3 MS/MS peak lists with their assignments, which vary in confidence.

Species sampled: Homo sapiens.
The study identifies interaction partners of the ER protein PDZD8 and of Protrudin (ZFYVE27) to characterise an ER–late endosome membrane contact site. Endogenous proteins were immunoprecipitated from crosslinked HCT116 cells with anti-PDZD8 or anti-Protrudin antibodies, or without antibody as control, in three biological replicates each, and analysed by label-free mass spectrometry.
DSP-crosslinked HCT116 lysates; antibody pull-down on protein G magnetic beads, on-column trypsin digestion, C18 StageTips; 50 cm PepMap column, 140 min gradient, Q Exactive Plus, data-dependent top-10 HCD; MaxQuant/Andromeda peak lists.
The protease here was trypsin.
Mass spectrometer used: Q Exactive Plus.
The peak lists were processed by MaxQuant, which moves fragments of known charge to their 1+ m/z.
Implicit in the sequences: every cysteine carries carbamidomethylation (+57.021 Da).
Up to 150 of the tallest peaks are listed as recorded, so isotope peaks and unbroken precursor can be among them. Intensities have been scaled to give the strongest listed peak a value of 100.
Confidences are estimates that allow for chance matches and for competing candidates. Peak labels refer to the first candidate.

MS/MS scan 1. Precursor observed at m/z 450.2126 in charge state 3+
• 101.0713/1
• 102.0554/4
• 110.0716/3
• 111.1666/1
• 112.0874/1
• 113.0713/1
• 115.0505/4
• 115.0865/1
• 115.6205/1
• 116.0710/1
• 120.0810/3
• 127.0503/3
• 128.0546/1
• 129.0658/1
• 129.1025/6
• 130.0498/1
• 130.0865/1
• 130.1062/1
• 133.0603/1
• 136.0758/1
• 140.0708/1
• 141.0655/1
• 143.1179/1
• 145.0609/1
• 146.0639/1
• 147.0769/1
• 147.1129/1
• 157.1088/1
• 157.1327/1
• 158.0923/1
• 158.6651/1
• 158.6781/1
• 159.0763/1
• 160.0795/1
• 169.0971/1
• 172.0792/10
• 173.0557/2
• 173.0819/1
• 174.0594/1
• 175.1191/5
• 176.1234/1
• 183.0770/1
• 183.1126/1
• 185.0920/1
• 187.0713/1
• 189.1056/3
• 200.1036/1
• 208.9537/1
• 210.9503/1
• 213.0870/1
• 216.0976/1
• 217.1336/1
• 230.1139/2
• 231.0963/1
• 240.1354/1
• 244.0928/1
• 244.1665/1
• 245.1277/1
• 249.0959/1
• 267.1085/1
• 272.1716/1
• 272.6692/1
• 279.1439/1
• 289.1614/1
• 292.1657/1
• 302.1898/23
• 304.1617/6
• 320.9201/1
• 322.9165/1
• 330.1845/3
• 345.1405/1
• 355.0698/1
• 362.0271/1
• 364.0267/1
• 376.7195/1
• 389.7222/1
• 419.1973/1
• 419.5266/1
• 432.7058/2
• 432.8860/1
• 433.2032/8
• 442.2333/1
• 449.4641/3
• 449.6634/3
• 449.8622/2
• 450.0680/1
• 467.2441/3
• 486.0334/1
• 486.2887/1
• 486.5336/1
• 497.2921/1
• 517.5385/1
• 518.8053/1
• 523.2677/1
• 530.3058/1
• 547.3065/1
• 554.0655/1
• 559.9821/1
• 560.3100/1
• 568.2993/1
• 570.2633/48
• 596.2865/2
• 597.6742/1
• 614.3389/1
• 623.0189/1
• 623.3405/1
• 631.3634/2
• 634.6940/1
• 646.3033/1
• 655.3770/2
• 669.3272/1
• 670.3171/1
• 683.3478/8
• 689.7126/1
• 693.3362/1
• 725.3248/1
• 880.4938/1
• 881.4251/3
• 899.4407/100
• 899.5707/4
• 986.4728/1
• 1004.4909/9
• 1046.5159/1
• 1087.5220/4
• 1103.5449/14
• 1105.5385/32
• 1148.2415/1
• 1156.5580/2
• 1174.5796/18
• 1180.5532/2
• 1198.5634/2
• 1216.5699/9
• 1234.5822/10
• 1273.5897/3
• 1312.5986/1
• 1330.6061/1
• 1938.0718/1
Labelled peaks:
175.12 → y1
272.67 → y4++
631.36 → y5
389.72 → y6++
1004.49 → y8
1105.54 → y9
1234.58 → y10
646.30 → y11++
115.05 → b2
244.09 → b3
345.14 → b4
157.11 → y1-H2O
158.09 → y1-NH3
614.34 → y5-NH3
986.47 → y8-H2O
1087.52 → y9-H2O
1216.57 → y10-H2O
1273.59 → y11-H2O
216.10 → a3
102.06 → Imm-E
112.09 → Imm-R-NH3
120.08 → Imm-F
176.12 → y1 iso1
Top candidate: GGETD[Dehydrated]EFSNVRR
ID confidence: 30%
Other candidates: GGETDE[Dehydrated]FSNVRR (10%)
Neutral mass: 1347.616 Da

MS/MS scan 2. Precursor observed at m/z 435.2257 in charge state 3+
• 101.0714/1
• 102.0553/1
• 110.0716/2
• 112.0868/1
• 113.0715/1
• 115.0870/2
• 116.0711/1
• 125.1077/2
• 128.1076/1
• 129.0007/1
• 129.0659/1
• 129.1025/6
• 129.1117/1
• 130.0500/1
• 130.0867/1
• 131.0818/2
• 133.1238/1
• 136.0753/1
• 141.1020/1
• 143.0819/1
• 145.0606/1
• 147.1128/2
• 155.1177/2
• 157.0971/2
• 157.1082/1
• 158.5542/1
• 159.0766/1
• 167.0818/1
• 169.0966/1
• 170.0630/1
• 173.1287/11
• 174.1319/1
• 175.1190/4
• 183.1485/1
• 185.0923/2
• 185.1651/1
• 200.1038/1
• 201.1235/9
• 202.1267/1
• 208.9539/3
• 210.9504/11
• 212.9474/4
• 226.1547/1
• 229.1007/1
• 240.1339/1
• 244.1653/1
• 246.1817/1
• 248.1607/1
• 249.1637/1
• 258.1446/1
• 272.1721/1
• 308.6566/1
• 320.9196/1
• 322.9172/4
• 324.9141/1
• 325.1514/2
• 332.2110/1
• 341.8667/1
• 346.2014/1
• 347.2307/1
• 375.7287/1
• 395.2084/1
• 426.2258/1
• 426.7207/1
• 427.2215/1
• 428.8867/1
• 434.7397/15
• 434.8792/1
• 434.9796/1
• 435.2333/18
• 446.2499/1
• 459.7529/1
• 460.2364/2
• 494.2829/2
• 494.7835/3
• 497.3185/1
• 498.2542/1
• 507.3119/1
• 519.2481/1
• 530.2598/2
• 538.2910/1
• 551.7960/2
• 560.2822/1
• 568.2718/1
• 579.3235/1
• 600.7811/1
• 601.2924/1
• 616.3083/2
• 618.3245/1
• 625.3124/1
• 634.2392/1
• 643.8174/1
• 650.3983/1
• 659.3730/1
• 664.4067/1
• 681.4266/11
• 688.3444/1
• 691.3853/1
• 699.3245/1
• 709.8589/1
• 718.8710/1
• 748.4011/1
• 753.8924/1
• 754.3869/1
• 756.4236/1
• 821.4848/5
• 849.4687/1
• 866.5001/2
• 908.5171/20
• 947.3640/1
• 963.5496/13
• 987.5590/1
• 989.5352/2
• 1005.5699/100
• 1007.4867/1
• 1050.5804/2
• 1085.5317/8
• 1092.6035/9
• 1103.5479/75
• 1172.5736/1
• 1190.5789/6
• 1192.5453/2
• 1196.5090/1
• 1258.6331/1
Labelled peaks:
175.12 → y1
244.17 → y3++
681.43 → y5
460.24 → y7++
1103.55 → y9
1190.58 → y10
201.12 → b2
157.11 → y1-H2O
664.41 → y5-NH3
375.73 → y6-H3PO4++
821.48 → y7-H3PO4
908.52 → y8-H3PO4
1005.57 → y9-H3PO4
1085.53 → y9-H2O
1092.60 → y10-H3PO4
1172.57 → y10-H2O
173.13 → a2
131.08 → SA-CO internal
157.10 → SP-CO internal
159.08 → SA internal
167.08 → SP-H2O internal
185.09 → SP internal
507.31 → PPRR internal
112.09 → Imm-R-NH3
174.13 → a2 iso1
202.13 → b2 iso1
Top candidate: LSPSAS[Phospho]PPRRR
ID confidence: 90%
Cleavages seen: 6 of 10
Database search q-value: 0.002
Neutral mass: 1302.655 Da

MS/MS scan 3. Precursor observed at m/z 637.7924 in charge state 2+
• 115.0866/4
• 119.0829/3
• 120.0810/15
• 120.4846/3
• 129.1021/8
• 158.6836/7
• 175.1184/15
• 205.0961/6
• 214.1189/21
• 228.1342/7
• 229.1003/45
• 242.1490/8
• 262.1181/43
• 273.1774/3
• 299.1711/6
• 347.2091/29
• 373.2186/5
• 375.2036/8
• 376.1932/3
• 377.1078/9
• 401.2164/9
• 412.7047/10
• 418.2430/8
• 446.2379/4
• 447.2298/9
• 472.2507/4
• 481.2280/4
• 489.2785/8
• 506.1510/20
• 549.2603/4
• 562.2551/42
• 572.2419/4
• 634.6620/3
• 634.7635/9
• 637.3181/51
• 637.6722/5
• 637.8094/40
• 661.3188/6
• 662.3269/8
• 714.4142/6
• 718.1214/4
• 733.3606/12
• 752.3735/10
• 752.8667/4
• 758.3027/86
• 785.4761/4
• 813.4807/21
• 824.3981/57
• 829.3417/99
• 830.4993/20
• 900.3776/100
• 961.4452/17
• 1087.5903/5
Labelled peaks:
175.12 → y1
572.24 → y5
758.30 → y7
829.34 → y8
900.38 → y9
205.10 → b2
262.12 → b3
375.20 → b4
446.24 → b5
347.21 → a4
418.24 → a5
228.13 → GGL internal
242.15 → GLA internal
299.17 → GGLA internal
120.08 → Imm-F
Top candidate: FGGLAAGEDN[Ammonia-loss]GQR
ID confidence: 55%
Other candidates: FGGLAAGEDNGQ[Ammonia-loss]R (20%)
Neutral mass: 1273.570 Da